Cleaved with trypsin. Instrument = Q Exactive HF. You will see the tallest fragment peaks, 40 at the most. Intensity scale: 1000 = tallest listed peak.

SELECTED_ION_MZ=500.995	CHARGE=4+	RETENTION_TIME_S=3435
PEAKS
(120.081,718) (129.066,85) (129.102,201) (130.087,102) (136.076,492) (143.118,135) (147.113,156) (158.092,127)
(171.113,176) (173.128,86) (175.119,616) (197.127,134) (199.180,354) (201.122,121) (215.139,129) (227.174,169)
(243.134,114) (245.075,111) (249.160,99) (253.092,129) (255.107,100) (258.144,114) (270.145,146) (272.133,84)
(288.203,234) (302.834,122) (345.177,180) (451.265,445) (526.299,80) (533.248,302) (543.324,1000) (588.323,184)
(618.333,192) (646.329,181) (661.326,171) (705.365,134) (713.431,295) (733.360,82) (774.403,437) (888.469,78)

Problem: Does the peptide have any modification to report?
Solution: None to report.

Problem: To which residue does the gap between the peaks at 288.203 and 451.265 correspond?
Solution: Subtraction gives 163.062, which matches the residue mass of tyrosine (Y) (163.063).

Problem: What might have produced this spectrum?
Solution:
  DRFNLSHDEIGEHYLR	0.99

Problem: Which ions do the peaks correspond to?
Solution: 120.08 -> immonium F, 175.12 -> y1, 136.08 -> immonium Y, 451.27 -> y3, 533.25 -> b4, 288.20 -> y2, 618.33 -> a5, 588.32 -> y4, 646.33 -> b5, 171.11 -> IG internal, 143.12 -> IG-CO internal, 705.37 -> a6, 253.09 -> HD internal, 215.14 -> EI-CO internal, 158.09 -> y1-NH3, 201.12 -> LS internal, 243.13 -> EI internal, 245.08 -> DE internal, 255.11 -> b2-NH3, 173.13 -> LS-CO internal, 272.13 -> b2, 733.36 -> b6

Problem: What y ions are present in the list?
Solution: y1, y2, y3 and y4.